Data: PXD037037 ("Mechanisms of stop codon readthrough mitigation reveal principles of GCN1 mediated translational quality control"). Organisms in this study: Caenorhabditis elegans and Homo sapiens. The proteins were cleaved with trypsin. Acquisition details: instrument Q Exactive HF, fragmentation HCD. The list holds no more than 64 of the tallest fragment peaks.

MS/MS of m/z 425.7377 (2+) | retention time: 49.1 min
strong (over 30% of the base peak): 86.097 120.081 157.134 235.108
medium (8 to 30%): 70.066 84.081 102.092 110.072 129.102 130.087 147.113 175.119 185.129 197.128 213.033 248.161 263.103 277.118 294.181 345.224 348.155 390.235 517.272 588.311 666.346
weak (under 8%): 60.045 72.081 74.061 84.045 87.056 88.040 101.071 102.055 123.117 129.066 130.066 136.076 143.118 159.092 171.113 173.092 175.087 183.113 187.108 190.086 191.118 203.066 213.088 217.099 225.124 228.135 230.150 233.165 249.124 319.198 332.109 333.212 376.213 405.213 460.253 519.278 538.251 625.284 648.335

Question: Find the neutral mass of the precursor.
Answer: Mass (neutral) 849.461 Da, computed as (m/z − 1.00728) × 2.

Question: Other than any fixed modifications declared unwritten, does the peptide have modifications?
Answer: Negative.

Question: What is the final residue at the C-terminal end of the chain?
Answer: Lysine, symbol K.

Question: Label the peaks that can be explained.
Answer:
  147.113 y1 +K
  248.161 y2 +T
  319.198 y3 +A
  390.235 y4 +A
  519.278 y5 +E
  666.346 y6 +F
  185.129 b2 +AI
  129.102 y1-H2O
  130.087 y1-NH3
  230.150 y2-H2O
  187.108 y4-NH3²⁺
  648.335 y6-H2O
  157.134 a2
  173.092 internal-AT
  249.124 internal-FE-CO
  277.118 internal-FE
  348.155 internal-FEA
  74.061 T immonium
  84.045 E-H2O immonium
  84.081 K-NH3 immonium
  86.097 L/I immonium
  102.055 E immonium
  120.081 F immonium

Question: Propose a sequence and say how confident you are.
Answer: AIFEAATK
Probability: 99%

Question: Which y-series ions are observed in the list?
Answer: y1, y2, y3, y4, y5 and y6.

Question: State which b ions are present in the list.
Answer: b2.

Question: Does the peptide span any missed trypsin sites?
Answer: Missed cleavages: none.